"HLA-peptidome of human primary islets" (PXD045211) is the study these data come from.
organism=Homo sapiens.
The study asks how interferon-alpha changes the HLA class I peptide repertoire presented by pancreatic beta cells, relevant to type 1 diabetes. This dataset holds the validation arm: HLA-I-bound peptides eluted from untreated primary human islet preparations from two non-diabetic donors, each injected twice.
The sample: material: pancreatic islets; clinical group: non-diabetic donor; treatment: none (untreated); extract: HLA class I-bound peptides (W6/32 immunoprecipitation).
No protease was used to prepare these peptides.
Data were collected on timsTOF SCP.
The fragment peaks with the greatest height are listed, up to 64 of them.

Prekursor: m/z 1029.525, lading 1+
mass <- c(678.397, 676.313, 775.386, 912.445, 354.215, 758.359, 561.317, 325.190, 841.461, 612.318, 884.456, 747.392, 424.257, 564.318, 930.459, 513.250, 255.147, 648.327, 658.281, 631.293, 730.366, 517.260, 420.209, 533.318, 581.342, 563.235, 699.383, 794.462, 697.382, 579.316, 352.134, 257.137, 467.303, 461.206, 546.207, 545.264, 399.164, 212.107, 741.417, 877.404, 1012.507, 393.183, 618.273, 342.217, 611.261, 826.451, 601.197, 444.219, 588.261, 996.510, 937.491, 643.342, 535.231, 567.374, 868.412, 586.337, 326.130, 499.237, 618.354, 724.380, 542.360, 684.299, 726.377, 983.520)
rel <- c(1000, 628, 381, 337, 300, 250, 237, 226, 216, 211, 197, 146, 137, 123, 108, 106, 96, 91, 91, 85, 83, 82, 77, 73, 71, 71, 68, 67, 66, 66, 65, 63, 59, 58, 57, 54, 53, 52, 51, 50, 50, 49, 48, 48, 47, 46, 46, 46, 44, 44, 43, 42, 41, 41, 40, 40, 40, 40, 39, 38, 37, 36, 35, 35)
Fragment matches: 255.15 y2 | 354.22 y3 | 467.30 y4 | 581.34 y5 | 678.40 y6 | 841.46 y7 | 352.13 b3 | 563.24 b5 | 676.31 b6 | 775.39 b7 | 912.45 b8 | 564.32 y5-NH3 | 546.21 b5-NH3 | 758.36 b7-NH3 | 535.23 a5 | 648.33 a6 | 747.39 a7 | 884.46 a8 | 1012.51 p-NH3 | 212.11 internal PN | 325.19 internal PNL | 424.26 internal PNLV | 561.32 internal PNLVH
Proposed peptide: GMYPNLVHV (0.99)
Calculated mass: 1028.5113 Da
Share of listed intensity explained: 66%
Bonds covered: 7 of 8
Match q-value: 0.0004
Source protein: 3'-5' RNA helicase YTHDC2 (YTHDC2, Q9H6S0)
Organism: Homo sapiens
Measured neutral mass: 1028.518 Da